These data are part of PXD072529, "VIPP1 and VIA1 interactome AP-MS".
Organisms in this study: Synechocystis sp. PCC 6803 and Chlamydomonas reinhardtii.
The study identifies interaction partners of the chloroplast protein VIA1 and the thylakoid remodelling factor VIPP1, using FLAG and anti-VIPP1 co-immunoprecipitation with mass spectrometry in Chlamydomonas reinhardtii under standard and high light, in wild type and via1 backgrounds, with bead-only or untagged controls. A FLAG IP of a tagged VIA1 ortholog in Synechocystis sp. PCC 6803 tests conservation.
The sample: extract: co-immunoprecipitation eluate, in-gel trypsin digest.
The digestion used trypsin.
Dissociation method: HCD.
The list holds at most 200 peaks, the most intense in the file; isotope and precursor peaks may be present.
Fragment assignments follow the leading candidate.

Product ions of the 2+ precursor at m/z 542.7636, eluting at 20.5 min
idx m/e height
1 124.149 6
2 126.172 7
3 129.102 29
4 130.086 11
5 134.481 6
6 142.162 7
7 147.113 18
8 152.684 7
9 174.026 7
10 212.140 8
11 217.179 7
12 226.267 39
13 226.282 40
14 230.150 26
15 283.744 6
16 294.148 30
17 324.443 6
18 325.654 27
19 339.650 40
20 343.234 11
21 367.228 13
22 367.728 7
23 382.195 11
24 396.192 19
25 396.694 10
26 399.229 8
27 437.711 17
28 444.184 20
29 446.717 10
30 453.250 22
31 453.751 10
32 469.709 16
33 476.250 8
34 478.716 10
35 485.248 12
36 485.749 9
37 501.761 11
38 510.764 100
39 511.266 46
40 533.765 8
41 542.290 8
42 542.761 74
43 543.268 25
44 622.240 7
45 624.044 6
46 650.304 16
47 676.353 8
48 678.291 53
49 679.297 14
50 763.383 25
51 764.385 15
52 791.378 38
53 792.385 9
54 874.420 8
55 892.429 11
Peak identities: 510.764 [prec-CH4SO 2+], 542.761 [prec 2+], 678.291 [b6], 511.266 [prec-CH4SO 2+ iso1], 339.650 [b6 2+], 791.378 [b7], 294.148 [y2], 129.102 [y1-H2O], 230.150 [y2-CH4SO], 543.268 [prec 2+ iso1], 763.383 [a7], 453.250 [y8-CH4SO 2+], 444.184 [b4], 396.192 [b7 2+], 147.113 [y1], 469.709 [b8 2+], 764.385 [a7 iso1], 679.297 [b6 iso1], 367.228 [y6-CH4SO 2+], 485.248 [y8 2+], 343.234 [y3-CH4SO], 130.086 [y1-NH3], 396.694 [b7 2+ iso1], 453.751 [y8-CH4SO 2+ iso1], 485.749 [y8 2+ iso1], 792.385 [b7 iso1], 399.229 [y6 2+], 874.420 [b8-CH4SO], 367.728 [y6-CH4SO 2+ iso1]
Putative peptide: DGDRPHLM(+15.99)K
Probability correct: 99%
Alternatives: n/a
Modifications: oxidation on M8; Chemical formula: C44H73N15O15S; Intensity explained: 70%; Bonds covered: 6 of 8; Source protein: Uncharacterized protein (CHLRE_01g011000v5, A8HP90); Species: Chlamydomonas reinhardtii; Measured neutral mass: 1083.513 Da